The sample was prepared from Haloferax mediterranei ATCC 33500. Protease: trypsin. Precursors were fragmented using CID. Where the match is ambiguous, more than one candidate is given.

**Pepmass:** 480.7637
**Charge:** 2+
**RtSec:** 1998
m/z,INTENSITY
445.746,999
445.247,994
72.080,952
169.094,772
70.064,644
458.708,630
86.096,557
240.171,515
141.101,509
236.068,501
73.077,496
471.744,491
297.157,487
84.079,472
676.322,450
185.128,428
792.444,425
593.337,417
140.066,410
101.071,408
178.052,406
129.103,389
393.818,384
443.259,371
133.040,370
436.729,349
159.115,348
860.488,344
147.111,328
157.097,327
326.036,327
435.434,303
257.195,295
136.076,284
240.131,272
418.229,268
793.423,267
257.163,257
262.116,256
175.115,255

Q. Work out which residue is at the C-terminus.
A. The residue is arginine (R).

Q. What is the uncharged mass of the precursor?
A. Applying (m/z − 1.00728) × 2 yields 959.513 Da.

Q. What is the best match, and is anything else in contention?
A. APAQFTAVR, probable

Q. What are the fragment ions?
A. 445.746 y8++ M+1, 445.247 y8++, 72.080 Imm-V, 169.094 b2, 70.064 Imm-P, 141.101 a2, 792.444 y7, 593.337 y5, 101.071 Imm-Q, 436.729 y8-NH3++, 240.131 b3, 257.163 y2-NH3, 175.115 y1

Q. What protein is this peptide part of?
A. Chaperone protein DnaJ (dnaJ2, I3R3E4), residues 41 to 49.

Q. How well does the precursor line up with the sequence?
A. Theoretical m/z = 480.7667, thus error = -6.3 ppm.

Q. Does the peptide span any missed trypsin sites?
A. Zero.